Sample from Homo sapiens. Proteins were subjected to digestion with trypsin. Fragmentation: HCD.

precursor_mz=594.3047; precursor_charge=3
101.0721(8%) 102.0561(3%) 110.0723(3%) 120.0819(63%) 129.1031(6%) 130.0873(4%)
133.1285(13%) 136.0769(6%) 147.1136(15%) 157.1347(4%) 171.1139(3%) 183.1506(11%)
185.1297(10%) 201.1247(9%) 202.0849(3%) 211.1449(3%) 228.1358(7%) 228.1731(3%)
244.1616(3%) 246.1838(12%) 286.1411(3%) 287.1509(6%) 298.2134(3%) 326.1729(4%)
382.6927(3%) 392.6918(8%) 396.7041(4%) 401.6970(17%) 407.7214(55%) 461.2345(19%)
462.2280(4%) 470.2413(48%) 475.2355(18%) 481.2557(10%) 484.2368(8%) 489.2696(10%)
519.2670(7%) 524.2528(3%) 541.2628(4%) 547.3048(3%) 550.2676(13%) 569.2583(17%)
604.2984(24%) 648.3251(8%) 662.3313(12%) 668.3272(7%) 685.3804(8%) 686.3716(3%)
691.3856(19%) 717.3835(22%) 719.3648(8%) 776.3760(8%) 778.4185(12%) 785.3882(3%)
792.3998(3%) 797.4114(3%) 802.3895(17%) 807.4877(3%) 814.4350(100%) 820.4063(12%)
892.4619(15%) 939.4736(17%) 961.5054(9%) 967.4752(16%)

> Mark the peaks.
y1+ +K 147.1136; y2+ +V 246.1838; y4+ +NE 489.2696; y5+ +D 604.2984; y6+ +L 717.3835; y7+ +P 814.4350; y7++ 407.7214; y8+ +F 961.5054; y8++ 481.2557; b4+ 547.3048; b5+ +D 662.3313; b7+ +GT 820.4063; b8+ +F 967.4752; b8++ 484.2368; y1-H2O+ 129.1031; y1-NH3+ 130.0873; y2-H2O+ 228.1731; y7-NH3+ 797.4114; b2-NH3+ 287.1509; b7-H2O+ 802.3895; b7-H2O++ 401.6970; b8-H2O++ 475.2355; b9-NH3++ 524.2528; a8+ 939.4736; internal PL-CO 183.1506; internal PL 211.1449; internal PLD 326.1729; internal PLDNE 569.2583; internal PLDNEV 668.3272; E immonium 102.0561; F immonium 120.0819

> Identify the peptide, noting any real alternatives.
FRKDDGTFPLDNEVK [high]